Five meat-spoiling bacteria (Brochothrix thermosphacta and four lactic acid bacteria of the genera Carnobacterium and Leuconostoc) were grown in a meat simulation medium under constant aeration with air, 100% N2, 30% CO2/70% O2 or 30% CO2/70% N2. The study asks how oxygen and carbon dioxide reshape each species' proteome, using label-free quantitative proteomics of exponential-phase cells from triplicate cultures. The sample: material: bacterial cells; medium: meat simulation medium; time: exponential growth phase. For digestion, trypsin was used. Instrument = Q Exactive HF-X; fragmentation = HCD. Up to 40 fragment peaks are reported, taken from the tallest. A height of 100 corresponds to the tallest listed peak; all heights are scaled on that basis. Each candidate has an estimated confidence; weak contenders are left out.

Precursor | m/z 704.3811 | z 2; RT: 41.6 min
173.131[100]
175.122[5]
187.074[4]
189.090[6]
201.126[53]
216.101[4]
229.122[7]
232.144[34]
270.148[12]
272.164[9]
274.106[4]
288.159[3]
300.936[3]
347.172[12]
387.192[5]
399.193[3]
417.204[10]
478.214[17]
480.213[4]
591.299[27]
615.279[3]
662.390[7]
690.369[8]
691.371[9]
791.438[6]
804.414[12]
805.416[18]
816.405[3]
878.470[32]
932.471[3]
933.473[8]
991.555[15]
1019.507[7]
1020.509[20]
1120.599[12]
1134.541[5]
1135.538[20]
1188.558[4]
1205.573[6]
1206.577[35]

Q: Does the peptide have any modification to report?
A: None to report.

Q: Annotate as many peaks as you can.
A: 175.12 (y1) | 662.39 (y6) | 791.44 (y7) | 878.47 (y8) | 991.56 (y9) | 1120.60 (y10) | 189.09 (b2) | 288.16 (b3) | 417.20 (b4) | 270.15 (b3-H2O) | 399.19 (b4-H2O)

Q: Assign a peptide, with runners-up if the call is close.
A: TSVEISETTTLAR (prob. 99%)

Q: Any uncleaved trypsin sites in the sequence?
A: None were missed.

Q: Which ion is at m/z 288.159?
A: It is b3 at m/z 288.159: the first 3 residues (TSV), charge 1+.

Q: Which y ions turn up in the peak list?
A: y1, y6, y7, y8, y9 and y10.